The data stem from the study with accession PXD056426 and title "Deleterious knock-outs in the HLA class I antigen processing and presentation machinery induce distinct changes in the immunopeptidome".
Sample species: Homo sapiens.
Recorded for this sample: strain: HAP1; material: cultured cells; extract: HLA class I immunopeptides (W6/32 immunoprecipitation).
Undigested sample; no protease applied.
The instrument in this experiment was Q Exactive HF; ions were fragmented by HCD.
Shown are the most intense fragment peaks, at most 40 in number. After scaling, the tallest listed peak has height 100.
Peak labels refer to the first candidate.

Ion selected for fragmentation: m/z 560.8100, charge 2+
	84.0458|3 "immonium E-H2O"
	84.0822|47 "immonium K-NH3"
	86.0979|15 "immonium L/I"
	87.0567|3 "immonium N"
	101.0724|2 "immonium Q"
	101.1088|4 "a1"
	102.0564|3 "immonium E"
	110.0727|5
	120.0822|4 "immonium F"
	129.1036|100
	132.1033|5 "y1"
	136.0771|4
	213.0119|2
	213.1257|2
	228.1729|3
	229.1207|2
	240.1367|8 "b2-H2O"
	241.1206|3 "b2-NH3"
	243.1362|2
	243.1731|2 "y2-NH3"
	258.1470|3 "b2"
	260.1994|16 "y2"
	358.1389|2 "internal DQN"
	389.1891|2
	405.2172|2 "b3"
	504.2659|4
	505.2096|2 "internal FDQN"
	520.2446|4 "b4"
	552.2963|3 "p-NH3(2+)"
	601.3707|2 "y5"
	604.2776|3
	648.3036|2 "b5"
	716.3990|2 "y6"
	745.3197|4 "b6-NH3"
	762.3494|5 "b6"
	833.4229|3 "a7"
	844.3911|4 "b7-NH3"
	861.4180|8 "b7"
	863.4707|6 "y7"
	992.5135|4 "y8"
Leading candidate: KEFDQNVKL
ID confidence: 0.99
Modified residues: none | Chemical formula: C50H81N13O16 | Calculated mass: 1119.5924 Da | Matched intensity: 57% | Species: Homo sapiens | Observed mass: 1119.605 Da